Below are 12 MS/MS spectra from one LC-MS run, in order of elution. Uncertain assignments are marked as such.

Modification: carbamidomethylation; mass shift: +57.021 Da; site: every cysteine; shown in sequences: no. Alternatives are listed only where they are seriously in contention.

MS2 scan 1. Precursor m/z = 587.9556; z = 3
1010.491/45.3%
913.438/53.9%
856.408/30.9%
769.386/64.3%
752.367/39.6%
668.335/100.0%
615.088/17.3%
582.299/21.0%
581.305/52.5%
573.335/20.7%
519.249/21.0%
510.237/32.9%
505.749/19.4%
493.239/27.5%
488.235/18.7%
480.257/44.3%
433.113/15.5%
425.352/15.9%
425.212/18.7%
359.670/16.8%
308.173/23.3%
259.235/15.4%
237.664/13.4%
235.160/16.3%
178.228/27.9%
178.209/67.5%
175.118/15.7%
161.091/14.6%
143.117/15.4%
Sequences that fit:
- VAHSDK(+114.04)PGSTSTASFR - confident
Precursor mass error: +0.5 ppm | Protein match: Vesicle-associated membrane protein-associated protein A (VAPA, Q9P0L0) | Species: Homo sapiens | Order taken from the database: V1-H3, S4-D5, A13-F15
Interpreted peaks: 143.117 -> a2 | 175.118 -> y1 | 308.173 -> b3 | 425.212 -> b7^2+ | 480.257 -> y4 | 488.235 -> b9-H2O^2+ | 505.749 -> y10^2+ | 510.237 -> b5 | 581.305 -> y5 | 668.335 -> y6 | 752.367 -> b6 | 769.386 -> y7 | 856.408 -> y8 | 913.438 -> y9 | 1010.491 -> y10

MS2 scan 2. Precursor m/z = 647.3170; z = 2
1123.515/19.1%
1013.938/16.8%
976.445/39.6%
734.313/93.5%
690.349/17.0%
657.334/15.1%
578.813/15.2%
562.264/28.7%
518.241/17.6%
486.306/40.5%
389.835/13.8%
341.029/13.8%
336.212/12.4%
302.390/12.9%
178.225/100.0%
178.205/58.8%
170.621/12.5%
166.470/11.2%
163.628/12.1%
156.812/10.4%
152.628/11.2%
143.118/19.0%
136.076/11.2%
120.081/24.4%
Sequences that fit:
- GLFK(+114.04)SENCPK - probable
Precursor mass error: +0.9 ppm | Protein match: La-related protein 4 (LARP4, Q71RC2) | Species: Homo sapiens | Order taken from the database: G1-L2, S5-E6, N7-K10
Interpreted peaks: 120.081 -> imm(F) | 143.118 -> a2 | 518.241 -> y4 | 562.264 -> y8^2+ | 734.313 -> y6 | 976.445 -> y7 | 1123.515 -> y8

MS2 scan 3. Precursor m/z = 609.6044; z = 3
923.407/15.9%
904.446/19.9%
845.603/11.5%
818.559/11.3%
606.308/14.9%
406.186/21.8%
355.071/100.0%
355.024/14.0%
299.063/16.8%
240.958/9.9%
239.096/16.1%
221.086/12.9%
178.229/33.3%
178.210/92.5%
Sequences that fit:
- FK(+114.04)EQEQDDSTVACR - possible
Interpreted peaks: 406.186 -> y3 | 606.308 -> y5 | 923.407 -> y8

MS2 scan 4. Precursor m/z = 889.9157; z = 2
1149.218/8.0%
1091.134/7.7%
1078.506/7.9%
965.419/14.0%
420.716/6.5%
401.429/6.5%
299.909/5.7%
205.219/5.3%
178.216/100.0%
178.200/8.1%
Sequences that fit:
- AGSDGAK(+114.04)IGNCPFSQR - possible
Interpreted peaks: 965.419 -> y8 | 1078.506 -> y9

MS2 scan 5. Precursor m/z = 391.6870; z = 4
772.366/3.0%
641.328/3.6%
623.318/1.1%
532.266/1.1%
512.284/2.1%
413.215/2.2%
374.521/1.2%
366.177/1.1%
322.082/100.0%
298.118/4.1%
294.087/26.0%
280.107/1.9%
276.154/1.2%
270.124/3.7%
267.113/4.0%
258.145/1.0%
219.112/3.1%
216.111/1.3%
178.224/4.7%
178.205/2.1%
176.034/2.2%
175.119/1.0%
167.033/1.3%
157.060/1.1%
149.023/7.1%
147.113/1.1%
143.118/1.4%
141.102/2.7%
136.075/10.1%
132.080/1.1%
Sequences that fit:
- EWAK(+114.04)YMEVHEK - probable
Precursor mass error: +0.1 ppm | Protein match: Tyrosine-protein phosphatase non-receptor type 23 (PTPN23, Q9H3S7) | Species: Homo sapiens | Order taken from the database: E1-Y5
Interpreted peaks: 136.075 -> imm(Y) | 147.113 -> y1 | 258.145 -> y2-H2O | 276.154 -> y2 | 298.118 -> b2-H2O | 413.215 -> y3 | 512.284 -> y4 | 623.318 -> y5-H2O | 641.328 -> y5 | 772.366 -> y6

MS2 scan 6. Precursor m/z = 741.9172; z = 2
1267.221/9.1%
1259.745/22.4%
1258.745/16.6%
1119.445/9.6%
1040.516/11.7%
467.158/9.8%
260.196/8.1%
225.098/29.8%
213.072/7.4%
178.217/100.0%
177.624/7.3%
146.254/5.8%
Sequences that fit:
- SHGTEK(+114.04)ALTALLK - possible
Interpreted peaks: 225.098 -> b2 | 260.196 -> y2 | 1258.745 -> y11 | 1259.745 -> y11 13C

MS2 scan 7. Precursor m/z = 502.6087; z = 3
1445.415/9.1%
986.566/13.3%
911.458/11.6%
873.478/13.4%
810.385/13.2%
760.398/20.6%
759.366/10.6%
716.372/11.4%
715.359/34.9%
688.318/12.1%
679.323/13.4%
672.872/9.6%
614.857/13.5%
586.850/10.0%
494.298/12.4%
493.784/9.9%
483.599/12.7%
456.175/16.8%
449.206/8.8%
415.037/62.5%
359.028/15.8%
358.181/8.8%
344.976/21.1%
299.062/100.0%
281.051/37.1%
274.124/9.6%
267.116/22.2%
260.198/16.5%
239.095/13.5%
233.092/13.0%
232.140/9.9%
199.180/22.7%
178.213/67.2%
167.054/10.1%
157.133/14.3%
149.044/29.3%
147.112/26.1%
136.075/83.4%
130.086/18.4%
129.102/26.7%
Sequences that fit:
- YNK(+114.04)LLEHSFIK - confident
Precursor mass error: +0.3 ppm | Protein match: Dual specificity mitogen-activated protein kinase kinase 7 (MAP2K7, O14733) | Species: Homo sapiens | Order taken from the database: Y1-N2, E6-H7, S8-F9
Interpreted peaks: 129.102 -> y1-H2O | 130.086 -> y1-NH3 | 136.075 -> imm(Y) | 147.112 -> y1 | 260.198 -> y2 | 493.784 -> y8^2+ | 494.298 -> y4 | 614.857 -> y9^2+ | 760.398 -> y6 | 873.478 -> y7 | 986.566 -> y8

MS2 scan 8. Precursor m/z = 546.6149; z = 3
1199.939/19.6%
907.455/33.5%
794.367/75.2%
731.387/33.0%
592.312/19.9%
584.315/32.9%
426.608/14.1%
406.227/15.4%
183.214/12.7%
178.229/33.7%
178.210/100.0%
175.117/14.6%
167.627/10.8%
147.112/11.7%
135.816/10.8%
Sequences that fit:
- K(+114.04)AAQAFLSDWTASK - probable
Precursor mass error: +1.2 ppm | Protein match: Calpain-15 (CAPN15, O75808) | Species: Homo sapiens | Order taken from the database: K1-A5, S8-D9, T11-S13
Interpreted peaks: 147.112 -> y1 | 406.227 -> y4 | 584.315 -> b5 | 592.312 -> y5 | 731.387 -> b6 | 794.367 -> y7 | 907.455 -> y8

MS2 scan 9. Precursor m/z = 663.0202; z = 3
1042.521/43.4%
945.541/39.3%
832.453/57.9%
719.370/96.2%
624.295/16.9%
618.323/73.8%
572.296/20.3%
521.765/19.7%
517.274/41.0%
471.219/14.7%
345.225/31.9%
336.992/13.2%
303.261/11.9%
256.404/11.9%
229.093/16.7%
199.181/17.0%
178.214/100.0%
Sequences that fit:
- NNELK(+114.04)DTLILTTGDIGR - confident
Precursor mass error: +0.3 ppm | Protein match: Serine/threonine-protein kinase ATR (ATR, Q13535) | Species: Homo sapiens | Order taken from the database: E3-L4, K5-L8, G13-D14, I15-R17
Interpreted peaks: 229.093 -> b2 | 345.225 -> y3 | 471.219 -> b4 | 517.274 -> y5 | 521.765 -> b8^2+ | 618.323 -> y6 | 719.370 -> y7 | 832.453 -> y8 | 945.541 -> y9 | 1042.521 -> b8

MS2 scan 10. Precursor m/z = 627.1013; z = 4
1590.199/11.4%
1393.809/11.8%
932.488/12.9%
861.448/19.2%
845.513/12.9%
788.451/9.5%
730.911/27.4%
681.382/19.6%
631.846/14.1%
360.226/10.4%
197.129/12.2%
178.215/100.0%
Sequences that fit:
- VPLTSLK(+114.04)SHQGVVIASDWLVGGK - probable
Precursor mass error: +0.4 ppm | Protein match: WD repeat-containing protein 37 (WDR37, Q9Y2I8) | Species: Homo sapiens | Order taken from the database: V1-P2, L3-G11, S16-L19, V20-K23
Interpreted peaks: 197.129 -> b2 | 360.226 -> y4 | 631.846 -> b11^2+ | 681.382 -> b12^2+ | 730.911 -> b13^2+ | 861.448 -> y8 | 932.488 -> y9

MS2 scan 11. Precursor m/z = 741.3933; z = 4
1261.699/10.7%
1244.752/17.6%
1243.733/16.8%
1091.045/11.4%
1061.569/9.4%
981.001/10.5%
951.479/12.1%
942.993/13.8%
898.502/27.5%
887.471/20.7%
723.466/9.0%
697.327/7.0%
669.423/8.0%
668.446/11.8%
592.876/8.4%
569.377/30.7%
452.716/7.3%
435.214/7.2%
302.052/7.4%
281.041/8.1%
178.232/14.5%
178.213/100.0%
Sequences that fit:
- RLSVLVDDYQMDFHPSPVVLK(+114.04)VYK - likely
- RLSVLVDDYQMDFHPSPVVLKVYK(+114.04) - unlikely
Protein match: Mitofusin-2 (MFN2, O95140) | Species: Homo sapiens
Interpreted peaks (top candidate): 569.377 -> b5 | 668.446 -> b6 | 887.471 -> y14^2+ | 898.502 -> b8 | 942.993 -> y15-NH3^2+ | 1061.569 -> b9 | 1091.045 -> b19-H2O^2+ | 1243.733 -> y10

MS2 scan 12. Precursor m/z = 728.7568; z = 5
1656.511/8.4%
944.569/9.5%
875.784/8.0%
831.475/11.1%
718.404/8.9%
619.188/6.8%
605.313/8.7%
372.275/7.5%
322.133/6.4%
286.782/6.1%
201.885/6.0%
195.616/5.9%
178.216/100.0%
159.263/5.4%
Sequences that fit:
- DGSGDSHPDFPEDADIDLKDVDK(+114.04)ILLITEDLK - unlikely
- DGSGDSHPDFPEDADIDLK(+114.04)DVDKILLITEDLK - unlikely
Interpreted peaks (top candidate): 605.313 -> y5 | 718.404 -> y6 | 831.475 -> y7 | 875.784 -> y22^3+ | 944.569 -> y8

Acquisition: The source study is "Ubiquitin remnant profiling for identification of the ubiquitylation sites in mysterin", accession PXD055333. Sampled organism(s): Homo sapiens. Recorded for this sample: strain: HEK293T; material: cells; genotype: mysterin RING finger mutant (H4014N) overexpression; extract: K-ε-GG ubiquitin remnant peptide enrichment. The digest was prepared with trypsin. Data were collected with HCD fragmentation on Orbitrap Fusion Lumos.